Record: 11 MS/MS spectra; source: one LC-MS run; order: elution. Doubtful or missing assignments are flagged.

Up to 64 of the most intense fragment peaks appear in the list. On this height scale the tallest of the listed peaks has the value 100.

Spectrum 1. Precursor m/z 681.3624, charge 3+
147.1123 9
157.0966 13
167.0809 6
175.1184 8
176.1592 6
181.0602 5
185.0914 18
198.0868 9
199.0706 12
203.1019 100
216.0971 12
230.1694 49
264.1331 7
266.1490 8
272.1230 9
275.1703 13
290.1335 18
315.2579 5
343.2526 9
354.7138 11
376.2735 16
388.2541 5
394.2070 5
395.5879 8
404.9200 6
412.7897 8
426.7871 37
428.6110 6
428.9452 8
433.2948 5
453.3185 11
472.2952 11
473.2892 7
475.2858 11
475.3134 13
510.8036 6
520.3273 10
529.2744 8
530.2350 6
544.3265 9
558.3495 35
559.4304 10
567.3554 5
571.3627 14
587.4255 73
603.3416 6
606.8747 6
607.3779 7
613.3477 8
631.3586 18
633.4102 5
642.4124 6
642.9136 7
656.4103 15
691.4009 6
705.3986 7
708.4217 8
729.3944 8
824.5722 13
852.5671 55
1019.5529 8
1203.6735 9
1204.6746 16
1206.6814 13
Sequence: [+229.1629]-K[+229.1629]PPAPPS[+79.9663]PVQSQSPS, highly likely
Mods: a TMT 6/10/11-plex tag on the N-terminus, a TMT 6/10/11-plex tag on K1 and phosphorylation on S7 | Backbone bonds with an ion: 6 of 14 | Protein match: Serine/arginine repetitive matrix protein 1 (SRRM1, Q8IYB3) | Location: 763-777 | Residues the ladder does not order: P2-A4, P6-V9, Q10-Q12, P14-S15
Assignments:
- y2, 203.1019
- y3, 290.1335
- b1, 587.4255
- b4, 852.5671
- b4++, 426.7871
- b5++, 475.3134
- b9++, 705.3986
- y2-H2O, 185.0914
- y3-H2O, 272.1230
- b7-H3PO4++, 558.3495
- b8-H3PO4++, 606.8747
- b9-H3PO4++, 656.4103
- a1, 559.4304
- a4, 824.5722
- int(QS-H2O), 198.0868
- int(QS), 216.0971
- int(PPA), 266.1490
- cleaved tag, 230.1694
- b8-H3PO4++ M+1, 607.3779

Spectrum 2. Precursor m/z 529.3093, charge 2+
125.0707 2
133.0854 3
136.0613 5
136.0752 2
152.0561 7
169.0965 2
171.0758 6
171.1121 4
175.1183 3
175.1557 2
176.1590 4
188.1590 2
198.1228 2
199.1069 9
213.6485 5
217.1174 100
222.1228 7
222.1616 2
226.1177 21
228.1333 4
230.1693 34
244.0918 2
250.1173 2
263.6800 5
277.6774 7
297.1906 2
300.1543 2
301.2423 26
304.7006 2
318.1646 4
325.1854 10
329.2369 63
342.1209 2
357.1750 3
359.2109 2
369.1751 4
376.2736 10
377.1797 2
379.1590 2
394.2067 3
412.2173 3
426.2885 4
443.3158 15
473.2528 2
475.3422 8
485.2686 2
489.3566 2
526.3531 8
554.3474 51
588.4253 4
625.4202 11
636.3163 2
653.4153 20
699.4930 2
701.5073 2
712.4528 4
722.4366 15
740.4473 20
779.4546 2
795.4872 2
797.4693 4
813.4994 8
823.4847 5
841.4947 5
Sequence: [+229.1629]-VPQVSTPT, almost certain
Mods: a TMT 6/10/11-plex tag on the N-terminus | Backbone bonds with an ion: 6 of 7 | Residues the ladder does not order: P7-T8
Assignments:
- y2, 217.1174
- y3, 318.1646
- b1, 329.2369
- b2, 426.2885
- b3, 554.3474
- b4, 653.4153
- b5, 740.4473
- b6, 841.4947
- y2-H2O, 199.1069
- y3-H2O, 300.1543
- b5-H2O, 722.4366
- b6-H2O, 823.4847
- a1, 301.2423
- a3, 526.3531
- a4, 625.4202
- a5, 712.4528
- a6, 813.4994
- int(PQ-CO), 198.1228
- int(PQ), 226.1177
- int(QV), 228.1333
- int(PQV), 325.1854
- int(PQVS), 412.2173
- cleaved tag, 230.1693

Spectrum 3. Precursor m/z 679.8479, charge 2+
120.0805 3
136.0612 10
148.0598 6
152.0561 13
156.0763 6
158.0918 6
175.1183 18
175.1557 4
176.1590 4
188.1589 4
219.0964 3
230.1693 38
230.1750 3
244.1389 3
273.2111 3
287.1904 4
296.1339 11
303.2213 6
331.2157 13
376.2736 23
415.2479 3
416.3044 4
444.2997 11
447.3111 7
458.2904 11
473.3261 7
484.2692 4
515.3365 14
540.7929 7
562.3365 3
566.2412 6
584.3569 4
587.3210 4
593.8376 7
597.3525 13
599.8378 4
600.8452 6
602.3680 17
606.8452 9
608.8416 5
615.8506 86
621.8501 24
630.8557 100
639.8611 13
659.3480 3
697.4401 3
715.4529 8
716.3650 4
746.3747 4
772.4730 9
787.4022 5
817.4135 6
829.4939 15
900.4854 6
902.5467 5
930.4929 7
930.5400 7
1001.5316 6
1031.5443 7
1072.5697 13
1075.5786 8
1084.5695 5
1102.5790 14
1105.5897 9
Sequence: [+229.1629]-TLASLGGTSS[+79.9663]R, highly likely; or [+229.1629]-TLASLGGTS[+79.9663]SR, less likely
The fragments leave the site open.
Mods: a TMT 6/10/11-plex tag on the N-terminus and phosphorylation on S10 | Backbone bonds with an ion: 9 of 10 | Protein match: Leucine-rich repeat flightless-interacting protein 1 (LRRFIP1, Q32MZ4) | Location: 107-117 | Residues the ladder does not order: S9-S10
Assignments (best match):
- y1, 175.1183
- b1, 331.2157
- b2, 444.2997
- b3, 515.3365
- b4, 602.3680
- b5, 715.4529
- b6, 772.4730
- b7, 829.4939
- b8, 930.5400
- y1-NH3, 158.0918
- y2-H3PO4, 244.1389
- y7-H3PO4, 659.3480
- y8-H3PO4, 746.3747
- y9-H3PO4, 817.4135
- y10-H3PO4, 930.4929
- b4-H2O, 584.3569
- b5-H2O, 697.4401
- a1, 303.2213
- a2, 416.3044
- a8, 902.5467
- parent-H3PO4++, 630.8557
- cleaved tag, 230.1693

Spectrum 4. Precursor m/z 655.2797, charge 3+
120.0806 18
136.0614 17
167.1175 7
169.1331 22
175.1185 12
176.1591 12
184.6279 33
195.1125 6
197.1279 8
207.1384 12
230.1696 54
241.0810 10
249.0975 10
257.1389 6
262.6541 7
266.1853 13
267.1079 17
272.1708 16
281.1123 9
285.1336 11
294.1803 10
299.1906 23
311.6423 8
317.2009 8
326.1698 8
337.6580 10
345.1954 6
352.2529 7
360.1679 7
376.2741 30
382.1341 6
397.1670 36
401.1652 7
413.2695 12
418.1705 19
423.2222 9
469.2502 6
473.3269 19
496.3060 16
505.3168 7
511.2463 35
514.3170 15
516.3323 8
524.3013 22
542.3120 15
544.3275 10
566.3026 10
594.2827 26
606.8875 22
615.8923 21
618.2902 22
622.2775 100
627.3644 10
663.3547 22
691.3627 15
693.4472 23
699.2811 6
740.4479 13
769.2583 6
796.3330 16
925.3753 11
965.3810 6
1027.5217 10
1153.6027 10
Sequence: [+229.1629]-S[+79.9663]PQPPVEEEDEHFD, less likely
Assignments:
- y2, 281.1123
- y3, 418.1705
- b1, 397.1670
- b3, 622.2775
- b3-H3PO4, 524.3013
- a3, 594.2827
- int(PPV), 294.1803
- int(PVE), 326.1698
- int(DEH), 382.1341
- int(PPVE), 423.2222
- int(PVEEED), 699.2811
- imm. F, 120.0806
- cleaved tag, 230.1696

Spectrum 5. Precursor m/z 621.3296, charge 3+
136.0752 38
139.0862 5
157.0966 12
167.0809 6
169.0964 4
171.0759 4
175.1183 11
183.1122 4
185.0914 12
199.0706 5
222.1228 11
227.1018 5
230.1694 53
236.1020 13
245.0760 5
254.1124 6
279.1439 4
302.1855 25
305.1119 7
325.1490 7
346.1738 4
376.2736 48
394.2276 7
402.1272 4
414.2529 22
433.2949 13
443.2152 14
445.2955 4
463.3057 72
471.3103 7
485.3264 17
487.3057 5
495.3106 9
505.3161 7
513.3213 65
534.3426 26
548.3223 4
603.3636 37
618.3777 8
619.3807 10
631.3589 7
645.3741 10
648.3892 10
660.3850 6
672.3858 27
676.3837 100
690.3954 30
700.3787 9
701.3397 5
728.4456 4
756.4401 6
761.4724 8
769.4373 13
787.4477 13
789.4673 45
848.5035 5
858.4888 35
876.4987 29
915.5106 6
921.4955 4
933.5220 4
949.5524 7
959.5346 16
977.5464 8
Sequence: [+229.1629]-PSVYLSTPSS[+79.9663]ASK[+229.1629], highly likely
Mods: a TMT 6/10/11-plex tag on the N-terminus, phosphorylation on S10 and a TMT 6/10/11-plex tag on K13 | Backbone bonds with an ion: 10 of 12 | Protein match: CD2-associated protein (CD2AP, Q9Y5K6) | Location: 545-557 | Residues the ladder does not order: P1-S2, P8-S9
Assignments:
- y1, 376.2736
- y2, 463.3057
- y3, 534.3426
- y4, 701.3397
- y6++, 443.2152
- b2, 414.2529
- b3, 513.3213
- b4, 676.3837
- b5, 789.4673
- b6, 876.4987
- b7, 977.5464
- y2-H2O, 445.2955
- y4-H3PO4, 603.3636
- y4-H3PO4++, 302.1855
- y5-H3PO4, 690.3954
- y6-H3PO4, 787.4477
- y6-H3PO4++, 394.2276
- b3-H2O, 495.3106
- b6-H2O, 858.4888
- b7-H2O, 959.5346
- a3, 485.3264
- a4, 648.3892
- a5, 761.4724
- a6, 848.5035
- a7, 949.5524
- int(PS-CO), 157.0966
- int(PS-H2O), 167.0809
- int(PS), 185.0914
- imm. Y, 136.0752
- cleaved tag, 230.1694

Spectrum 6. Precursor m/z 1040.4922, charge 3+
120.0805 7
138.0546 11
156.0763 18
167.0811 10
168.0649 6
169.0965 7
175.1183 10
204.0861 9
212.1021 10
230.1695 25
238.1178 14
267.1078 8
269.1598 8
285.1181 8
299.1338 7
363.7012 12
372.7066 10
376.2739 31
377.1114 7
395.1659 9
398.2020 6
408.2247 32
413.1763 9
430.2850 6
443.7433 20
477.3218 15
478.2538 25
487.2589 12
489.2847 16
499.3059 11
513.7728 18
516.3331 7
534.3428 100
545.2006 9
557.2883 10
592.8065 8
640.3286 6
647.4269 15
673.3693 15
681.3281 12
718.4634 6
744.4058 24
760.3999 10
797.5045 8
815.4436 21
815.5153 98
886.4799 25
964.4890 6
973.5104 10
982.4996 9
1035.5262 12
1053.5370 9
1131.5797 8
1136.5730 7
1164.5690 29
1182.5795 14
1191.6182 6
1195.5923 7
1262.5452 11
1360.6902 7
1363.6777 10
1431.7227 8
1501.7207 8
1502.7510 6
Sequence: [+229.1629]-STAPSAAASASASAAASS[+79.9663]PAGGGAEALELLEH, more likely than not; or [+229.1629]-STAPSAAASASASAAAS[+79.9663]SPAGGGAEALELLEH, less likely
The fragments leave the site open.
Protein match: Transcription intermediary factor 1-beta (TRIM28, Q13263) | Location: 33-64
Assignments (best match):
- y1, 156.0763
- y2, 285.1181
- y3, 398.2020
- y5, 640.3286
- y12, 1195.5923
- y14, 1363.6777
- b3, 489.2847
- b5, 673.3693
- b6, 744.4058
- b7, 815.4436
- b8, 886.4799
- b9, 973.5104
- b11, 1131.5797
- b14, 1360.6902
- b15, 1431.7227
- b16, 1502.7510
- y2-H2O, 267.1078
- cleaved tag, 230.1695

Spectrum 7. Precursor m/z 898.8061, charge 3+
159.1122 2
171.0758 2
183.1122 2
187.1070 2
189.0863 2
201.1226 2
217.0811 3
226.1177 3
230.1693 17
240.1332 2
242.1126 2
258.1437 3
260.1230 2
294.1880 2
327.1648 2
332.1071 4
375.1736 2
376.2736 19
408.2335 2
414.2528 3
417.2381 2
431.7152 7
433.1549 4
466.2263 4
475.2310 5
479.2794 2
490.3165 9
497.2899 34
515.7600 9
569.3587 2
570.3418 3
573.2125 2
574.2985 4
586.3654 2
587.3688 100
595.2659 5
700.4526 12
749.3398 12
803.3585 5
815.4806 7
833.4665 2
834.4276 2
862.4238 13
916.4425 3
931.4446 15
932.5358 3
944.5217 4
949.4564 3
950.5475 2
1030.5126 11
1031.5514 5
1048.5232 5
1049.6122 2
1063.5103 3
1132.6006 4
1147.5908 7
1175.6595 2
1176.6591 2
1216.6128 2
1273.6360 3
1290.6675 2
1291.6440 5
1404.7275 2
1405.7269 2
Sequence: [+229.1629]-PST[+79.9663]PGLSVVSGISATSEDIPNK[+229.1629], highly likely
Mods: a TMT 6/10/11-plex tag on the N-terminus, phosphorylation on T3 and a TMT 6/10/11-plex tag on K22 | Backbone bonds with an ion: 17 of 21 | Protein match: GTPase-activating protein and VPS9 domain-containing protein 1 (GAPVD1, Q14C86) | Location: 760-781 | Residues the ladder does not order: P1-S2, P4-G5, S10-G11, S13-A14
Assignments:
- y1, 376.2736
- y2, 490.3165
- y3, 587.3688
- y3++, 294.1880
- y4, 700.4526
- y5, 815.4806
- y6, 944.5217
- y7, 1031.5514
- y8, 1132.6006
- y10, 1290.6675
- b2, 414.2528
- b3, 595.2659
- b5, 749.3398
- b6, 862.4238
- b7, 949.4564
- b8, 1048.5232
- b9, 1147.5908
- b11, 1291.6440
- b12, 1404.7275
- y3-H2O, 569.3587
- y3-NH3, 570.3418
- b3-H3PO4, 497.2899
- b7-H2O, 931.4446
- b8-H3PO4, 950.5475
- b8-H2O, 1030.5126
- b9-H3PO4, 1049.6122
- b10-H2O, 1216.6128
- b11-H2O, 1273.6360
- a6, 834.4276
- int(SV-CO), 159.1122
- int(TS-H2O), 171.0758
- int(LS-H2O), 183.1122
- int(SV), 187.1070
- int(TS), 189.0863
- int(LS), 201.1226
- int(SE), 217.0811
- int(GLS-H2O), 240.1332
- int(SAT-H2O), 242.1126
- int(GLS), 258.1437
- int(SAT), 260.1230
- int(SED), 332.1071
- int(TSED), 433.1549
- cleaved tag, 230.1693
- b12 M+1, 1405.7269

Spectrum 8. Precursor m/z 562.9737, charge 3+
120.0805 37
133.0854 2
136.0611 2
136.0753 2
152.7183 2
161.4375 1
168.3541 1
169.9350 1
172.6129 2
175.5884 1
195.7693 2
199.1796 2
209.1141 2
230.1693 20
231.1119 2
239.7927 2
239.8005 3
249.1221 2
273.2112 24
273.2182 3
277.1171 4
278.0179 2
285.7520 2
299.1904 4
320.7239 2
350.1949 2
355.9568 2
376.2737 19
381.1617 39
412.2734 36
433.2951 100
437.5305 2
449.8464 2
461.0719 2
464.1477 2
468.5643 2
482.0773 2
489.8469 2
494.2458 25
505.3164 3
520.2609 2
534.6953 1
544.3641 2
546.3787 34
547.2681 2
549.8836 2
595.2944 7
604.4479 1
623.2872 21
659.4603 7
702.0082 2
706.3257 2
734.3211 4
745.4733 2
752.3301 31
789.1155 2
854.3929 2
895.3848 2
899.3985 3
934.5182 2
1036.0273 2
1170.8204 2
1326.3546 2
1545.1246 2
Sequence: [+229.1629]-C[+47.9847]LEEFELLGK[+229.1629], highly likely
Mods: a TMT 6/10/11-plex tag on the N-terminus, trioxidation on C1 and a TMT 6/10/11-plex tag on K10 | Backbone bonds with an ion: 9 of 9 | Residues the ladder does not order: none
Assignments:
- y1, 376.2737
- y2, 433.2951
- y3, 546.3787
- y4, 659.4603
- b1, 381.1617
- b2, 494.2458
- b3, 623.2872
- b4, 752.3301
- b5, 899.3985
- b4-H2O, 734.3211
- a3, 595.2944
- int(EF-CO), 249.1221
- int(EF), 277.1171
- imm. F, 120.0805
- cleaved tag, 230.1693

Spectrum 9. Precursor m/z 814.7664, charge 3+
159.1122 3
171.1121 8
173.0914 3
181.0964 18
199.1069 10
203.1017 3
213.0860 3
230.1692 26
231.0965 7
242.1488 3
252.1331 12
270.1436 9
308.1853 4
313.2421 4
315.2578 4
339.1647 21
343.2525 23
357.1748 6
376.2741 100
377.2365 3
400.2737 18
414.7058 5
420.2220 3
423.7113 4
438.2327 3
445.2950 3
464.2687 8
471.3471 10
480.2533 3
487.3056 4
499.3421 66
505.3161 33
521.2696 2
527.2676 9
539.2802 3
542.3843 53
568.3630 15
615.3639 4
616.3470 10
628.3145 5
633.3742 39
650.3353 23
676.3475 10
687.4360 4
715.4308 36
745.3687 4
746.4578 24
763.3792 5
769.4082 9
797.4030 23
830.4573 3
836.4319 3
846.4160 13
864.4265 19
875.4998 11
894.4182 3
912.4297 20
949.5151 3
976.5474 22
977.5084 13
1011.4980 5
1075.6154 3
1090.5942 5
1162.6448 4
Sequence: [+229.1629]-LGVC[+47.9847]FDVPTASVTEIQEK[+229.1629], highly likely
Mods: a TMT 6/10/11-plex tag on the N-terminus, trioxidation on C4 and a TMT 6/10/11-plex tag on K18 | Backbone bonds with an ion: 15 of 17 | Protein match: Nucleolar RNA helicase 2 (DDX21, Q9NR30) | Location: 679-696 | Residues the ladder does not order: P8-A10
Assignments:
- y1, 376.2741
- y2, 505.3161
- y3, 633.3742
- y4, 746.4578
- y5, 875.4998
- y6, 976.5474
- y7, 1075.6154
- y8, 1162.6448
- b1, 343.2525
- b2, 400.2737
- b3, 499.3421
- b4, 650.3353
- b5, 797.4030
- b6, 912.4297
- b7, 1011.4980
- y2-H2O, 487.3056
- y3-H2O, 615.3639
- y3-NH3, 616.3470
- y3-H2O++, 308.1853
- b6-H2O, 894.4182
- a1, 315.2578
- a3, 471.3471
- a5, 769.4082
- int(PT-CO), 171.1121
- int(TA), 173.0914
- int(PT-H2O), 181.0964
- int(PT), 199.1069
- int(TE-CO), 203.1017
- int(TE-H2O), 213.0860
- int(TE), 231.0965
- int(IQ), 242.1488
- int(PTA-H2O), 252.1331
- int(PTA), 270.1436
- int(PTAS), 357.1748
- cleaved tag, 230.1692

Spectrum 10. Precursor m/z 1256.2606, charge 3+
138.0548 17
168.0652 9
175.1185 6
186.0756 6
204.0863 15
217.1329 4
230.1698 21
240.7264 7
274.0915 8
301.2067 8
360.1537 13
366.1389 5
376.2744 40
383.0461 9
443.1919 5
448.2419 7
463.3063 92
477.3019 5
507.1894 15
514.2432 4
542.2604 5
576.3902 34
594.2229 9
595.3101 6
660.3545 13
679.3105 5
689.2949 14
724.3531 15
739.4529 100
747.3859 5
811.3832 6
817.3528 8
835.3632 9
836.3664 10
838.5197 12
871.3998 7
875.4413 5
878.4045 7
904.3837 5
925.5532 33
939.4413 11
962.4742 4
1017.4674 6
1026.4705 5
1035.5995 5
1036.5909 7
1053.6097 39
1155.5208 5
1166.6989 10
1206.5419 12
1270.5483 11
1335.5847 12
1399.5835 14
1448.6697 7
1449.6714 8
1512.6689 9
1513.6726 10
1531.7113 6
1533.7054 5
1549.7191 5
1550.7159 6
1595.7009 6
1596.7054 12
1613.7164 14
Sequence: [+229.1629]-MFESQSEDELT[+79.9663]PFDM[+15.9949]SIQC[+57.0215]IQSVYISK[+229.1629], about even; or [+229.1629]-MFESQSEDELTPFDM[+15.9949]S[+79.9663]IQC[+57.0215]IQSVYISK[+229.1629], less likely
The fragments leave the site open.
Protein match: X-ray repair cross-complementing protein 6 (XRCC6, P12956) | Location: 48-74
Assignments (best match):
- y1, 376.2744
- y2, 463.3063
- y3, 576.3902
- y4, 739.4529
- y5, 838.5197
- y6, 925.5532
- y7, 1053.6097
- y8, 1166.6989
- b4, 724.3531
- b6, 939.4413
- y7-H2O, 1035.5995
- y7-NH3, 1036.5909
- y23-NH3++, 1513.6726
- int(PFD), 360.1537
- int(PFDM[+15.9949]), 507.1894
- int(PFDM[+15.9949]S), 594.2229
- cleaved tag, 230.1698

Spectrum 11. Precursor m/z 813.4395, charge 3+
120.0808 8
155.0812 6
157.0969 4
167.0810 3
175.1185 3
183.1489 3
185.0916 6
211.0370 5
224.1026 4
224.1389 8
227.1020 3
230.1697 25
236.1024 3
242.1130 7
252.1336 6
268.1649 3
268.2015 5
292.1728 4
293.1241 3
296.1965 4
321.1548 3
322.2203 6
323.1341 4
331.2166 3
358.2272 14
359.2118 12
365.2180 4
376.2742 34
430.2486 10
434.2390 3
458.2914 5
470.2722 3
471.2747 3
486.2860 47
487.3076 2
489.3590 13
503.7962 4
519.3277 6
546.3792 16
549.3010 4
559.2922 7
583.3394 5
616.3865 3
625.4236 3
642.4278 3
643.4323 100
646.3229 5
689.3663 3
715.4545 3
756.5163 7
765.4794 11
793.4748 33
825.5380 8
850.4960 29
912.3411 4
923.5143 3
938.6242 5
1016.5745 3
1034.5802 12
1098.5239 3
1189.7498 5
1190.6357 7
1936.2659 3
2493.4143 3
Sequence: [+229.1629]-QQPPLGPSSS[+79.9663]LLS[+79.9663]LPGLK[+229.1629] via the M+1 peak, more likely than not; or [+229.1629]-QQPPLGPSS[+79.9663]SLLS[+79.9663]LPGLK[+229.1629] via the M+1 peak, less likely
The fragments leave the site open.
Protein match: TBC1 domain family member 10B (TBC1D10B, Q4KMP7) | Location: 649-666
Assignments (best match):
- y1, 376.2742
- y2, 489.3590
- y3, 546.3792
- y4, 643.4323
- y4++, 322.2203
- y5, 756.5163
- y6, 923.5143
- b1, 358.2272
- b2, 486.2860
- b3, 583.3394
- b5, 793.4748
- b6, 850.4960
- b8, 1034.5802
- y4-H2O, 625.4236
- y6-H3PO4, 825.5380
- y7-H3PO4, 938.6242
- b8-H2O, 1016.5745
- b10-H3PO4, 1190.6357
- a2, 458.2914
- a5, 765.4794
- int(GP), 155.0812
- int(PS-CO), 157.0969
- int(PS-H2O), 167.0810
- int(PS), 185.0916
- int(GPS-H2O), 224.1026
- int(GPS), 242.1130
- int(PLG), 268.1649
- int(PPLG), 365.2180
- int(PPLGPS), 549.3010
- cleaved tag, 230.1697

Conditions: The sample is from Homo sapiens. The study compares the proteome and phosphoproteome of the K562 chronic myeloid leukemia cell line with an imatinib-resistant derivative (ImR), cultured with or without imatinib, to find mediators of tyrosine kinase inhibitor resistance. Further TMT plexes compare ImR cells with LIN28A shRNA knockdown against scrambled control, and K562 cells overexpressing LIN28A against empty vector. Each run is a high-pH fraction of one multiplexed TMT-11plex pool, so conditions are mixed within each run. Recorded for this sample: material: cells; medium: IMDM with GlutaMAX and 10% fetal bovine serum; extract: pSer/pThr phosphopeptides (Ti4+-IMAC). Proteolysis: trypsin. Fragmentation: HCD; instrument: Q Exactive Plus.